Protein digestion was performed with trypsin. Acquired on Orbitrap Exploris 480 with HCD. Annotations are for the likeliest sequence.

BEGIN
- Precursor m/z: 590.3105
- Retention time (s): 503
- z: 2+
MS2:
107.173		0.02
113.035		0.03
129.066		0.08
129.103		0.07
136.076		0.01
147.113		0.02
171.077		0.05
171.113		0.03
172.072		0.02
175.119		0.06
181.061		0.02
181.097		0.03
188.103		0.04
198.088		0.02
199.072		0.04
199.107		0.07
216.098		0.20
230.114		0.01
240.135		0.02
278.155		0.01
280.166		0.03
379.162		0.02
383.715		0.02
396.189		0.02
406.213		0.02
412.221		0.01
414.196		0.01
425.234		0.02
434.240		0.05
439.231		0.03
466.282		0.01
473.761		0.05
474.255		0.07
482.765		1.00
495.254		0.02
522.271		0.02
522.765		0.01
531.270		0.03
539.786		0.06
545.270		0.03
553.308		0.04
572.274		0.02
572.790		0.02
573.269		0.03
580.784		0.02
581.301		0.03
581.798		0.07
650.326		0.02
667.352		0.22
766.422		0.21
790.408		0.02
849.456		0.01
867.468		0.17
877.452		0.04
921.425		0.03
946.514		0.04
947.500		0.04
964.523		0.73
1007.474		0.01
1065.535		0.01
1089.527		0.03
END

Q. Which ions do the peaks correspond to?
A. y1 +R at 175.119, y3 +YK at 466.282, y4 +S at 553.308, y5 +N at 667.352, y6 +V at 766.422, y6^2+ at 383.715, y7 +T at 867.468, y7^2+ at 434.240, y8 +P at 964.523, y8^2+ at 482.765, y9^2+ +N at 539.786, b2 +TN at 216.098, b4 +PT at 414.196, y5-NH3 at 650.326, y7-H2O at 849.456, y7-H2O^2+ at 425.234, y8-H2O at 946.514, y8-NH3 at 947.500, y8-H2O^2+ at 473.761, y8-NH3^2+ at 474.255, y9-NH3^2+ at 531.270, b2-H2O at 198.088, b2-NH3 at 199.072, b4-H2O at 396.189, b5-H2O at 495.254, a2 at 188.103, precursor-H2O^2+ at 581.301, precursor-NH3^2+ at 581.798, internal PT-CO at 171.113, internal PT-H2O at 181.097, internal PT at 199.107, internal NPTV at 412.221, imm. Y at 136.076

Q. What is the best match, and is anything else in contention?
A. TNPTVNSYKR
Certainty: confident

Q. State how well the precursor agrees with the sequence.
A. Compared with the calculated m/z (590.3095), the error amounts to +1.7 ppm.